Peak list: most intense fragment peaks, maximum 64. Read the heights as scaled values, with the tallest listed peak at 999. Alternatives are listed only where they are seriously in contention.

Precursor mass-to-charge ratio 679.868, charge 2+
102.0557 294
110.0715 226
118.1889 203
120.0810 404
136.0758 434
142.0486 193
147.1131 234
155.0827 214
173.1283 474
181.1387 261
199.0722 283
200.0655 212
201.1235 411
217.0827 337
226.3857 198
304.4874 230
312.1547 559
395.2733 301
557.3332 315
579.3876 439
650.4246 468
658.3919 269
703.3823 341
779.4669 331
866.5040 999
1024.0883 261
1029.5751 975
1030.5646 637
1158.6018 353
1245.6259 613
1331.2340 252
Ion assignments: 181.1387 is y1; 395.2733 is y3; 579.3876 is y5; 650.4246 is y6; 779.4669 is y7; 866.5040 is y8; 1029.5751 is y9; 1158.6018 is y10; 1245.6259 is y11; 201.1235 is b2; 312.1547 is b3-H2O; 173.1283 is a2; 199.0722 is internal SE-H2O; 217.0827 is internal SE; 102.0557 is imm. E; 136.0758 is imm. Y
Candidates:
* ISEYSEAAITIR(+6) [almost certain]
Modifications: a heavy SILAC label on R12
Formula: C53[13C]6H97N15O21
Theoretical neutral mass: 1357.7185 Da
Explained intensity: 64%
Cleavages seen: 9 of 11
Protein: Probable ATP-dependent RNA helicase DDX46 (DDX46, Q7L014)
Protein positions: 958-969
Neutral mass: 1357.721 Da

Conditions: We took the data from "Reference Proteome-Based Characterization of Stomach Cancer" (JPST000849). The sample originates from Homo sapiens. Gastric cancer cell lysates mixed with a heavy SILAC-labelled reference proteome, digested, peptides fractionated, and fractions analysed by LC-MS/MS on a Q Exactive. Digestion: trypsin. Instrument: Q Exactive; fragmentation: HCD.